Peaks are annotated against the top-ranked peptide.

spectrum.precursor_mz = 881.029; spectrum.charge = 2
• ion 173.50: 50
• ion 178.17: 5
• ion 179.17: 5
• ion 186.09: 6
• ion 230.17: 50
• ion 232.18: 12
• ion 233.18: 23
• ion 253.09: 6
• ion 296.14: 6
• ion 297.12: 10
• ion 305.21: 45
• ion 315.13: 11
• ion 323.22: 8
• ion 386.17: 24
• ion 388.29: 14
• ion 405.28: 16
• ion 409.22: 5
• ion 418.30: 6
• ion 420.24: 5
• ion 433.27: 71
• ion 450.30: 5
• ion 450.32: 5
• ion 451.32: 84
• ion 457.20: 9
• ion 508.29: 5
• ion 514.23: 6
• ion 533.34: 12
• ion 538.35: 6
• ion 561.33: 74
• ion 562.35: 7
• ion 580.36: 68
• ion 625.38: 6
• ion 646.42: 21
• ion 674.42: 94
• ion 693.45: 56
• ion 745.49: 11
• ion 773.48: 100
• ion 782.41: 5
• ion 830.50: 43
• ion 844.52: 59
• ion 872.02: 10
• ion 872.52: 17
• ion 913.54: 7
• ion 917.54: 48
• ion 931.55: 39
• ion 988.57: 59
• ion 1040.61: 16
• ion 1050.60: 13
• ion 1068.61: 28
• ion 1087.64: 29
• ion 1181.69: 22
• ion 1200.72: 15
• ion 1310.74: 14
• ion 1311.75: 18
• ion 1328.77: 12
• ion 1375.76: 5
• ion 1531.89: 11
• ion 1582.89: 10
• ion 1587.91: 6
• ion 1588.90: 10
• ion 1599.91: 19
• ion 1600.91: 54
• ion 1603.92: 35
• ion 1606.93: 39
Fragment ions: internal ASH 296.14 | intact tag 305.21 | a1 405.28 | internal ASHL 409.22 | b1 433.27 | y1 451.32 | a2 533.34 | b2 561.33 | y2-H2O 562.35 | y2 580.36 | a3 646.42 | b3 674.42 | y3 693.45 | a4 745.49 | b4 773.48 | y4 830.50 | b5 844.52 | precursor-H2O²⁺ 872.02 | precursor-NH3²⁺ 872.52 | b6-H2O 913.54 | y5 917.54 | b6 931.55 | y6 988.57 | a7 1040.61 | b7-H2O 1050.60 | b7 1068.61 | y7 1087.64 | b8 1181.69 | y8 1200.72 | b9 1310.74 | y9-NH3 1311.75
Proposed sequence: [TMTpro]-QQLVASHLEK[TMTpro]
Estimated probability: 99%
Not ruled out: -
Modified residues: a TMTpro tag on the N-terminus and a TMTpro tag on K10 | Formula: C66[13C]14H135N17[15N]4O22 | Matched intensity: 69% | Bond coverage: 9 of 9 | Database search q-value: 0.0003 | From protein: Dynactin subunit 2 (Dctn2, Q6AYH5) | Protein positions: 147-156 | Precursor neutral mass: 1760.043 Da

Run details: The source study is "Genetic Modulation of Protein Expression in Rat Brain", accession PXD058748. Source species: Rattus norvegicus. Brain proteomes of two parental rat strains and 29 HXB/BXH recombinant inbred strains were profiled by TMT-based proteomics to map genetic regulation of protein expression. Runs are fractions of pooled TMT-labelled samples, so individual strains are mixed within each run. Experimental condition: material: whole brain. Proteolytic enzyme: trypsin. How were the spectra acquired? On Orbitrap Fusion, using HCD.